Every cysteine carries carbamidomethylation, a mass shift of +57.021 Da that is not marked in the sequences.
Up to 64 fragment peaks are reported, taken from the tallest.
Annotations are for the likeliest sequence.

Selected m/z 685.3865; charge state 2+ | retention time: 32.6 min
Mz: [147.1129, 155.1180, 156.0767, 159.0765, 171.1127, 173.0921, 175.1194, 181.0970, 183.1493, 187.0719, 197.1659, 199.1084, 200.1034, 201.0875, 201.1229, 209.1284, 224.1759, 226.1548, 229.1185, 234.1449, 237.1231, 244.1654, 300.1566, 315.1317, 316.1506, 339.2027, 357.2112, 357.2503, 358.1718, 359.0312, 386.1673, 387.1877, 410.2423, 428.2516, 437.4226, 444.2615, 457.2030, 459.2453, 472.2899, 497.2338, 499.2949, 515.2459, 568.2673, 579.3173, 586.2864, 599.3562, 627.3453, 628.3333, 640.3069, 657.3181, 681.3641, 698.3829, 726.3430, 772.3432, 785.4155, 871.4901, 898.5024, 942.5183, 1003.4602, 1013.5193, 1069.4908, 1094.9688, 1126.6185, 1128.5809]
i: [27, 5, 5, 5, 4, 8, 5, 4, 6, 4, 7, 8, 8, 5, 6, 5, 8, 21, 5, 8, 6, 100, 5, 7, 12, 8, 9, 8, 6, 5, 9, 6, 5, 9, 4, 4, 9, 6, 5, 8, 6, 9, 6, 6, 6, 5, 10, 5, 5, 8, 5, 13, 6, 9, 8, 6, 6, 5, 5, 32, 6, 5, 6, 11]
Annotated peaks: {"147.1129": "y1 +K", "244.1654": "y2 +P", "357.2503": "y3 +I", "871.4901": "y9", "942.5183": "y10 +A", "1128.5809": "y12 +DA", "357.2112": "b3 +KLD", "428.2516": "b4 +A", "499.2949": "b5 +A", "627.3453": "b7 +GA", "698.3829": "b8 +A", "785.4155": "b9 +S", "898.5024": "b10 +L", "1013.5193": "b11 +D", "1126.6185": "b12 +I", "226.1548": "y2-H2O", "224.1759": "b2-H2O", "339.2027": "b3-H2O", "410.2423": "b4-H2O", "681.3641": "b8-NH3", "159.0765": "int. AS", "187.0719": "int. DA", "200.1034": "int. AAG", "201.1229": "int. SL", "229.1185": "int. LD", "300.1566": "int. LDA", "315.1317": "int. DAAG", "316.1506": "int. SLD", "387.1877": "int. ASLD"}
Putative peptide: KLDAAGAASLDIPK [99%]
Modifications: none | Molecular formula: C60H104N16O20 | Precursor error: -2.1 ppm | Share of listed intensity explained: 63% | Backbone bonds with an ion: 11 of 13

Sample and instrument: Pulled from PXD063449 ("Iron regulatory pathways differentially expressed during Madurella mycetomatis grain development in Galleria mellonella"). The sample was prepared from Madurella mycetomatis. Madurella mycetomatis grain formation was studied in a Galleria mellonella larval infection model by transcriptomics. Sample details: strain: MM55; material: mycelia; treatment: iron limitation; time: 7 days; medium: iron-deplete yeast nitrogen base with glucose and glutamine, pH 6.5; extract: SDS lysate, FASP tryptic digest. Proteins were proteolysed with trypsin. Fragmentation: HCD; instrument: Q Exactive.